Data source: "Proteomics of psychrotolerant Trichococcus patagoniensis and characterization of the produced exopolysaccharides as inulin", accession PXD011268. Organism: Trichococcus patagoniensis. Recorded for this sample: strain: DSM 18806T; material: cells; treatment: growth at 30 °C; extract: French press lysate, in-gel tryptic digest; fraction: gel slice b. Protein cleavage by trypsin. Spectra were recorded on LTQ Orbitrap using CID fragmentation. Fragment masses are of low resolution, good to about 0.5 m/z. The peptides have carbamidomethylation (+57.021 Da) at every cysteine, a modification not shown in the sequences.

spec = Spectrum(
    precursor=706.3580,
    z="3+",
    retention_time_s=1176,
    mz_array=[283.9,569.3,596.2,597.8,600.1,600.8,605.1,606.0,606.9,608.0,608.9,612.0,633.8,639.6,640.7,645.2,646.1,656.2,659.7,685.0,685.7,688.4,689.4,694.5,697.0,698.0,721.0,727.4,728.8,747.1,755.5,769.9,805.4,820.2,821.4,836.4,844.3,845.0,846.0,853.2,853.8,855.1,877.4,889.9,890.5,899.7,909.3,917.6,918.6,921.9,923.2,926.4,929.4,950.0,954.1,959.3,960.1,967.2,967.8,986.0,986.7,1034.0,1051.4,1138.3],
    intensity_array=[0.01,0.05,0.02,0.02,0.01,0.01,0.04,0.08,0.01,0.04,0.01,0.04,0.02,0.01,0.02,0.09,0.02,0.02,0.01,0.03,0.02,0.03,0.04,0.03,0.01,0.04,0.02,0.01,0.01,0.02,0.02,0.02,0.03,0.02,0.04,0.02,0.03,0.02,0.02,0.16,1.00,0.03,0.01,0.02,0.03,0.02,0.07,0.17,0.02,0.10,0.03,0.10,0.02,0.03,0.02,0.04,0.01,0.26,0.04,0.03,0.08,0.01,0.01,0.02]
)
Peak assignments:
mz,ion
853.8,y16 2+
967.2,y18 2+
917.6,y17 2+
645.2,y18 3+
923.2,y8
986.0,b19 2+
755.5,b15 2+
Call: AIVQPGGSIKDQDSIEM[Oxidation]ANK (confidence 0.99)
Molecular formula: C88H149N25O33S | Bond coverage: 6 of 19 | From protein: Bifunctional purine biosynthesis protein PurH (purH, A0A2T5III6) | Residues: 479-498 | Order taken from the database: A1-I2, P5-Q12, D13-I15, E16-N19